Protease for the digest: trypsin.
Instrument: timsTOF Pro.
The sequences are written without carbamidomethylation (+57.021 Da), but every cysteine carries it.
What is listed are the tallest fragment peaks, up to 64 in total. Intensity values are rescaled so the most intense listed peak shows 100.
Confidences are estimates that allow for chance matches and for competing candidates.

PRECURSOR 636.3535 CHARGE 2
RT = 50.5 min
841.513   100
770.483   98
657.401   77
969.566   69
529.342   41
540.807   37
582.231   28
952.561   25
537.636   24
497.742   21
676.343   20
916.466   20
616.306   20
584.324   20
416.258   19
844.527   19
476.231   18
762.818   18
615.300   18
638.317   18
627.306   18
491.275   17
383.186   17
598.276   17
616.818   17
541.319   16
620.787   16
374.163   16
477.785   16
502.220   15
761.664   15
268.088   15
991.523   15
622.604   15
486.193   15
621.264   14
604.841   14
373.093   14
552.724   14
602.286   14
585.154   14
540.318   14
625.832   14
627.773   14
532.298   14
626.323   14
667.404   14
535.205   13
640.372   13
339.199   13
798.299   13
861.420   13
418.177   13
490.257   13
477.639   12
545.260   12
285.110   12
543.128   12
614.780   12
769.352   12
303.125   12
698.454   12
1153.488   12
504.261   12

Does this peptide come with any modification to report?
No modifications to list.

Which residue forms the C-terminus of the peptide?
Arginine (R)

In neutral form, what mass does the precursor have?
1270.692 Da = 2 × (m/z − 1.00728).

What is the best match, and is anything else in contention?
{"SSQQALQLLQR": 0.99}

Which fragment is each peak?
416.258	y3
529.342	y4
657.401	y5
770.483	y6
841.513	y7
969.566	y8
303.125	b3
502.220	b5
615.300	b6
640.372	y5-NH3
952.561	y8-NH3
540.807	y9-NH3^2
584.324	y10-NH3^2
598.276	b6-NH3

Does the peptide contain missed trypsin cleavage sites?
Missed sites: 0.

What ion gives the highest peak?
That's y7 at m/z 841.513, in other words the last 7 residues (ALQLLQR), charge 1+.